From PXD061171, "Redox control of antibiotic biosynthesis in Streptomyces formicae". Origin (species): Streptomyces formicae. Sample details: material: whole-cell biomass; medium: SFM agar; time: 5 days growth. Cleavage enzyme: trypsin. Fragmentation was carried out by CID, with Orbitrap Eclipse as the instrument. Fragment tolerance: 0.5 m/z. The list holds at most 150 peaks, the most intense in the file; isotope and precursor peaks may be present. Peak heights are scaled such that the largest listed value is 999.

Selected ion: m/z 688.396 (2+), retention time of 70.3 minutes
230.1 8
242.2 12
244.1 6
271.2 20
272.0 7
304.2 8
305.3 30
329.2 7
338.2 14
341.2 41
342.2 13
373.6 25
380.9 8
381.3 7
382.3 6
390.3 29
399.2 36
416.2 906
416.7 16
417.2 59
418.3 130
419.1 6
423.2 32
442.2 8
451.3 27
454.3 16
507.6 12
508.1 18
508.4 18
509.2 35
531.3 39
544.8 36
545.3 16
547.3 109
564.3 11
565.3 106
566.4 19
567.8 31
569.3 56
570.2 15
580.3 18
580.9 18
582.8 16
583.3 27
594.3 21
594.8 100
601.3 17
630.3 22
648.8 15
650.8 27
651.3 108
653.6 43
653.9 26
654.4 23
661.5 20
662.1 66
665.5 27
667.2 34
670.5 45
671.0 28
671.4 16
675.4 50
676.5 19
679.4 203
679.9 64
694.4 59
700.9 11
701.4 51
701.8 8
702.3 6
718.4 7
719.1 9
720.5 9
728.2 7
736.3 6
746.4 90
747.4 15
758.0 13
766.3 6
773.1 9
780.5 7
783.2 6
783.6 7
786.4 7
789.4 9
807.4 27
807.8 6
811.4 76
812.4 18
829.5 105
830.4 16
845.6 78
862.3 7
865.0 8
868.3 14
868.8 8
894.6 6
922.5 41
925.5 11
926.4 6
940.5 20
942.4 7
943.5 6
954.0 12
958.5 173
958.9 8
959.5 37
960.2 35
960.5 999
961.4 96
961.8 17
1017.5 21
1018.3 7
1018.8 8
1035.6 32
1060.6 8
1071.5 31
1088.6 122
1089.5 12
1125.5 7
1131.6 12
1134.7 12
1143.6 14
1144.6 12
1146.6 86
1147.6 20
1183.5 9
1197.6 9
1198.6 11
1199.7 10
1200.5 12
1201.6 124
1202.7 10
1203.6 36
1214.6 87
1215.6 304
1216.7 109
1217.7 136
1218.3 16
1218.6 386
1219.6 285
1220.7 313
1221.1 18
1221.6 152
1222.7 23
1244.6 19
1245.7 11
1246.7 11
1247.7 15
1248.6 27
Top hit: [TMTpro]-LEQAVDGALR
Confidence: 99%
Lower-ranked matches: none
PTMs: a TMTpro tag on the N-terminus; Calculated mass: 1374.7792 Da; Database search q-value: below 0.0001; From protein: Phenylalanine--tRNA ligase beta subunit (pheT, A0A291Q3X9); Protein positions: 728-737; Observed mass: 1374.777 Da
Peaks accounted for:
960.5: b6
416.2: y4
679.4: precursor-H2O(2+)
958.5: y9
418.3: b1
1201.6: b9
1088.6: b8
547.3: b2
829.5: y8
961.4: b6+i
746.4: b4
845.6: b5
811.4: y8-H2O
701.4: y7
675.4: b3
341.2: y3-H2O
531.3: y5
399.2: y4-NH3
1071.5: b8-NH3
390.3: a1
630.3: y6
1017.5: b7
940.5: y9-H2O
271.2: y2-NH3
676.5: b3+i
830.4: y8+i
747.4: b4+i
1089.5: b8+i
1202.7: b9+i
1018.3: b7+i
419.1: b1+i